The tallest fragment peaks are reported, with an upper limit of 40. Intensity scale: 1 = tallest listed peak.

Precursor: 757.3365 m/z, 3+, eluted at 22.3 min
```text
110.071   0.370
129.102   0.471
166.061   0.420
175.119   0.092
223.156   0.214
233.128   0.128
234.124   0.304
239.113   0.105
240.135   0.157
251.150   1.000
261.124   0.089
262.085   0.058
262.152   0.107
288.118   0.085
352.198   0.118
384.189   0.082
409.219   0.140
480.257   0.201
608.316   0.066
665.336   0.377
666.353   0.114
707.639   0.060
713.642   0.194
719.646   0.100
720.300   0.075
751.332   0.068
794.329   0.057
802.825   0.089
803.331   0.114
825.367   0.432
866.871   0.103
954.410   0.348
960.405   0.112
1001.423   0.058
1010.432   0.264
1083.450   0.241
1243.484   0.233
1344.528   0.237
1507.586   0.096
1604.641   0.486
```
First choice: IHTGEKPYTC(cam)EEC(cam)GQAFSR (almost certain, 99%)
Modifications: carbamidomethylation on C10 and carbamidomethylation on C13
Monoisotopic mass: 2268.9892 Da
Cleavages seen: 17 of 18
Measured neutral mass: 2268.988 Da
Residues the ladder does not order: A16-F17
Annotation:
251.150	b2
1604.641	y13
825.367	y7
665.336	y6
110.071	H immonium
954.410	y8
1010.432	y17 2+
1083.450	y9
1344.528	y11
1243.484	y10
223.156	a2
480.257	y4
409.219	b4
233.128	internal-PY-CO
352.198	b3
803.331	b13 2+
666.353	b6
262.152	y2
239.113	internal-HT
866.871	y14 2+
719.646	y18 3+
1507.586	y12
175.119	y1
261.124	internal-PY
802.825	y13 2+
288.118	internal-TGE
751.332	parent-H2O 3+
608.316	y5
1001.423	y17-H2O 2+
262.085	internal-TC(cam)
794.329	b13-H2O 2+

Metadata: Experimental condition: run type: standard. Fragmentation was carried out by HCD. The sample consists of synthetic peptides.